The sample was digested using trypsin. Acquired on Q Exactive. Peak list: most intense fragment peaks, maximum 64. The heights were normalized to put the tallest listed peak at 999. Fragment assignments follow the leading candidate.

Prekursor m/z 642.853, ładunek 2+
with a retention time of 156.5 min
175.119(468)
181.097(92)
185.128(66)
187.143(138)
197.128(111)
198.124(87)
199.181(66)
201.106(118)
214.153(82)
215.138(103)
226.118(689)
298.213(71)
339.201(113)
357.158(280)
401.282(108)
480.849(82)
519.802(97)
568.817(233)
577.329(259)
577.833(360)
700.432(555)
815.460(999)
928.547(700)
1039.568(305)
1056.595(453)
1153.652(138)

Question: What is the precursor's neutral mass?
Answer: Evaluating 2 × (m/z − 1.00728) gives 1283.691 Da.

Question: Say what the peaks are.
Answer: 175.12 y1; 401.28 y3; 700.43 y6; 815.46 y7; 928.55 y8; 1056.60 y9; 1153.65 y10; 577.33 y10^2; 357.16 b3; 1039.57 y9-NH3; 519.80 y9-H2O^2; 568.82 y10-NH3^2; 201.11 a2; 198.12 int(PQ-CO); 226.12 int(PQ); 339.20 int(PQI); 577.83 y10^2 M+1

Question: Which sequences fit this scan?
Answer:
#1 MPQIDGLELIR (prob. 99%)

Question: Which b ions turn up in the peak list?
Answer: b3.

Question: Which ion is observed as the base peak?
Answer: At m/z 815.460: y7, corresponding to the last 7 residues (DGLELIR), charge 1+.

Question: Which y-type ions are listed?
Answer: y1, y3, y6, y7, y8, y9 and y10.